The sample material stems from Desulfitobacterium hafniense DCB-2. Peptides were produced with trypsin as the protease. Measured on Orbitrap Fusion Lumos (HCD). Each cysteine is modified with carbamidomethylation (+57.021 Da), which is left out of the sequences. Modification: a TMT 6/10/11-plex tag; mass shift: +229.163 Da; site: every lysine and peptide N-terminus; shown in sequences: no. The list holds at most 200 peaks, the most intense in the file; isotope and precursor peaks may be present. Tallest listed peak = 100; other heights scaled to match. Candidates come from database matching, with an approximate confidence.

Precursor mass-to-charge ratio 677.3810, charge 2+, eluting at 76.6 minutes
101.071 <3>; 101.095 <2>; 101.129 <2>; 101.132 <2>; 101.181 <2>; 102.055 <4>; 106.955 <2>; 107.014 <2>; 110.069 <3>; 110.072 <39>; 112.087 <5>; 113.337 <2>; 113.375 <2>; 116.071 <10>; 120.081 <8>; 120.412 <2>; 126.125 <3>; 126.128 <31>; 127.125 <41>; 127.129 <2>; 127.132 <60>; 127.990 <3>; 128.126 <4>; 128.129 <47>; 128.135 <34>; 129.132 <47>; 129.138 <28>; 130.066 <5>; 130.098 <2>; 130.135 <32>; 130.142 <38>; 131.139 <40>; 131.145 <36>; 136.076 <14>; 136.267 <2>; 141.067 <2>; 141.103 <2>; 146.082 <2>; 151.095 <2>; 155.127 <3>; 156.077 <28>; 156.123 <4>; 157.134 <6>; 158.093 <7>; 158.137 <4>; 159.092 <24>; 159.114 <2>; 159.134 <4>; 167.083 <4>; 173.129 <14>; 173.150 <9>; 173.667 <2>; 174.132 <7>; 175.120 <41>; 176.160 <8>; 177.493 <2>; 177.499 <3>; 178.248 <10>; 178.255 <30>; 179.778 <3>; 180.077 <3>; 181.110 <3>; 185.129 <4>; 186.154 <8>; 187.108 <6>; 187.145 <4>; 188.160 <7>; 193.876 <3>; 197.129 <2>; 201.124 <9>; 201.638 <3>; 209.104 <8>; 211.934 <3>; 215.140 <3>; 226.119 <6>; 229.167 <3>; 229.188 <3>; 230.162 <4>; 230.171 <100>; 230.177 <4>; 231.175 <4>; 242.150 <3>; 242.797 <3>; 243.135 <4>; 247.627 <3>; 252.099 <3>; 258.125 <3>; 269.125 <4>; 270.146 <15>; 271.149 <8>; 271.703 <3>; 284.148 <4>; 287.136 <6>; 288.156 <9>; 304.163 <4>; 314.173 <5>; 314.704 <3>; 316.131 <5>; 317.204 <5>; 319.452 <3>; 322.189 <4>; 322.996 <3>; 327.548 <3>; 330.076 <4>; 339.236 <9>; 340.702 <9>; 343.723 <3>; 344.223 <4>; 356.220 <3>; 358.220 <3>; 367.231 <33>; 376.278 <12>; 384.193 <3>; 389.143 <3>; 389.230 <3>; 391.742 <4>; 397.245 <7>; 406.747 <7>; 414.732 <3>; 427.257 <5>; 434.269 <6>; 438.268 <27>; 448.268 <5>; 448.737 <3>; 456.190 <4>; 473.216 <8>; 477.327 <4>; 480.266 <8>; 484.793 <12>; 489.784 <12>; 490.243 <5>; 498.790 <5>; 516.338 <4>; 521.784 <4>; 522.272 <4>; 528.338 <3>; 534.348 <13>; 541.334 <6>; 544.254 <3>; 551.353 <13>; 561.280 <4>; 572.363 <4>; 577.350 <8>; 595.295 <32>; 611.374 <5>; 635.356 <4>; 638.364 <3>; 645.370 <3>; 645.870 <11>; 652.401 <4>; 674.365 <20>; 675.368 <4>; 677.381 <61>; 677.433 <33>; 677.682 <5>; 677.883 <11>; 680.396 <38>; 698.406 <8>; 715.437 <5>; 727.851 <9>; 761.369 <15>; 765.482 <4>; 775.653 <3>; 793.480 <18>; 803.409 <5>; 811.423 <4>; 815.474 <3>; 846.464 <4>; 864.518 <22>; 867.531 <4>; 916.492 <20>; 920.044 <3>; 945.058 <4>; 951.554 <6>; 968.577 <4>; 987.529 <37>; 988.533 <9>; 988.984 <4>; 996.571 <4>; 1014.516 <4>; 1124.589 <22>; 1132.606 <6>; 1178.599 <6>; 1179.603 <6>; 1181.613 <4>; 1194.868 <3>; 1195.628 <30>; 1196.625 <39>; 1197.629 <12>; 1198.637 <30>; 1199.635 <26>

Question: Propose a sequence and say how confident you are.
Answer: {"HAIELAWER": 0.99}

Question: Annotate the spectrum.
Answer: 230.171 [whole tag], 677.381 [prec^2+], 127.132 [reporter], 128.129 [reporter], 129.132 [reporter], 175.120 [y1], 127.125 [reporter], 131.139 [reporter], 110.072 [imm H], 680.396 [b4], 130.142 [reporter], 987.529 [y8], 131.145 [reporter], 128.135 [reporter], 367.231 [b1], 130.135 [reporter], 126.128 [reporter], 129.138 [reporter], 438.268 [b2], 159.092 [imm W], 864.518 [b6], 674.365 [y5], 916.492 [y7], 793.480 [b5], 551.353 [b3], 677.883 [prec^2+ isotope], 340.702 [b4^2+], 339.236 [a1], 988.533 [y8 isotope], 473.216 [y3-17], 158.093 [y1-17], 397.245 [b5^2+], 287.136 [y2-17], 314.173 [int. AIE], 490.243 [y3], 803.409 [y6], 112.087 [imm R-17], 427.257 [int. AIEL], 231.175 [whole tag isotope], 304.163 [y2], 652.401 [a4], 128.126 [reporter], 765.482 [a5], 102.055 [imm E], 675.368 [y5 isotope], 561.280 [y4], 544.254 [y4-17], 356.220 [int. IEL], 126.125 [reporter], 127.129 [reporter]

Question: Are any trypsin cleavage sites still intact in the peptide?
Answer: It has none.